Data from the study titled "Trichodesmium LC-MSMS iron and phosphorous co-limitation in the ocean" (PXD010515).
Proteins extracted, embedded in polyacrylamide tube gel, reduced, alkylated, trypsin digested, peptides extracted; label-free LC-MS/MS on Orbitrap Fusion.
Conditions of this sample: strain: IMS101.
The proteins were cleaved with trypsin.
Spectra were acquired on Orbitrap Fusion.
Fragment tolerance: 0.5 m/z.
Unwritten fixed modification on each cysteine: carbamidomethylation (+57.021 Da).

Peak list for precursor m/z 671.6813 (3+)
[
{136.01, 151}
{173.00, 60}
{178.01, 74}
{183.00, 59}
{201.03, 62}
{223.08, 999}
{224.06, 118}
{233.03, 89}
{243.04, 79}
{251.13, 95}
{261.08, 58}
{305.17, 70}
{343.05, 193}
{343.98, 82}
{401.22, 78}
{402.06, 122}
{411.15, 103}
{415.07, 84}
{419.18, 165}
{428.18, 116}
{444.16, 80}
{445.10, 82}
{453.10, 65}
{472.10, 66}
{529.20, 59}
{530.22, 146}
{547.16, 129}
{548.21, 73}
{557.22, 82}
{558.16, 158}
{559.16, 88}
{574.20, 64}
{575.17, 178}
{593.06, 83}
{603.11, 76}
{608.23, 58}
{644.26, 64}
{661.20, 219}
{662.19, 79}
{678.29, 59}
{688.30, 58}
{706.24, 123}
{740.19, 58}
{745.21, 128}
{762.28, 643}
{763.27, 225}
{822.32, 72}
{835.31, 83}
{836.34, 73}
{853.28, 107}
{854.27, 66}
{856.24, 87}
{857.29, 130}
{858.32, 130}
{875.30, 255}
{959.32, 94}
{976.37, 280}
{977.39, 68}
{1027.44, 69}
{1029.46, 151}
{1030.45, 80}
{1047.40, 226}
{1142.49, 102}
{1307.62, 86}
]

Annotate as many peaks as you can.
{"imm Y": 136.01, "b4(2+)": 183.00, "a2": 223.08, "b2-H2O": 233.03, "b2": 251.13, "y3": 305.17, "y4-H2O": 401.22, "y4-NH3": 402.06, "y4": 419.18, "y5-H2O": 529.20, "y5-NH3": 530.22, "y5": 547.16, "b6-H2O": 575.17, "b6": 593.06, "y6-NH3": 644.26, "y6": 661.20, "y6 iso1": 662.19, "a7": 678.29, "b7-H2O": 688.30, "b7": 706.24, "y7-NH3": 745.21, "y7": 762.28, "y7 iso1": 763.27, "b8-H2O": 835.31, "b8": 853.28, "b8 iso1": 854.27, "y8-H2O": 857.29, "y8": 875.30, "y9-NH3": 959.32, "y9": 976.37, "y9 iso1": 977.39, "y10-H2O": 1029.46, "y10-H2O iso1": 1030.45, "y10": 1047.40, "y11-H2O": 1142.49, "y12": 1307.62}

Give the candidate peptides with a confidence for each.
SYGGLDIFLATLTNQNTGK, confident, 99%

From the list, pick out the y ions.
y3, y4, y5, y6, y7, y8, y9, y10 and y12.

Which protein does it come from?
Peptidase M14, carboxypeptidase A (Tery_2921, Q110I7), residues 40 to 58.

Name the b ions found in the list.
b2, b4, b6, b7 and b8.

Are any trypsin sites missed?
None.